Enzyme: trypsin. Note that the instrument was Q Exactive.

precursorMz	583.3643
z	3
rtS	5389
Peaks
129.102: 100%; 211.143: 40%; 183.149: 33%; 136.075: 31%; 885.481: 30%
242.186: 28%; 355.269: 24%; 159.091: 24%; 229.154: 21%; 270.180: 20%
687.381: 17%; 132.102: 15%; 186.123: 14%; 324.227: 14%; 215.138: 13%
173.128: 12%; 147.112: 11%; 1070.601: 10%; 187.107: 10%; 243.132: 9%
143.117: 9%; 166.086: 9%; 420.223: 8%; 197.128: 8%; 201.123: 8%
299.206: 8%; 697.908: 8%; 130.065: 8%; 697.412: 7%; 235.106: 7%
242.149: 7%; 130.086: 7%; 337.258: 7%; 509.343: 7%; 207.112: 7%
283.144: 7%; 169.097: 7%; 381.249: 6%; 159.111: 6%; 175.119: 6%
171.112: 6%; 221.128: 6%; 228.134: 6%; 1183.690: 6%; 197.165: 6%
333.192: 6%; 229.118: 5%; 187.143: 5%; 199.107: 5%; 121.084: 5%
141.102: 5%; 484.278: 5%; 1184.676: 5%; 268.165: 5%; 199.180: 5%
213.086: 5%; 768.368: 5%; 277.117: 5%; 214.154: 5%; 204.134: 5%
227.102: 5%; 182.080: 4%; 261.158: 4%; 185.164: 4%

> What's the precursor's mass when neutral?
M = (m/z − 1.00728) × 3 = 1747.071 Da.

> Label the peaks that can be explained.
y1 +K (147.112), y2 +W (333.192), y3 +S (420.223), y6 +PAV (687.381), y8 +PT (885.481), y10 +GK (1070.601), y11 +I (1183.690), y13^2+ +PI (697.412), b2 +LK (242.186), b3 +I (355.269), y1-18 (129.102), y1-17 (130.086), b3-18 (337.258), int(PAV) (268.165), int(IGK) (299.206), int(IPI) (324.227), int(PIIG) (381.249), int(PIIGK) (509.343), imm. W (159.091), y13^2+ isotope (697.908)

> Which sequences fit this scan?
LKIPIIGKPTPAVSWK [0.99]

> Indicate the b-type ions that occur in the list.
b2 and b3.

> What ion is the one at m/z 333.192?
The ion observed at m/z 333.192 is y2. It represents the last 2 residues (WK), charge 1+.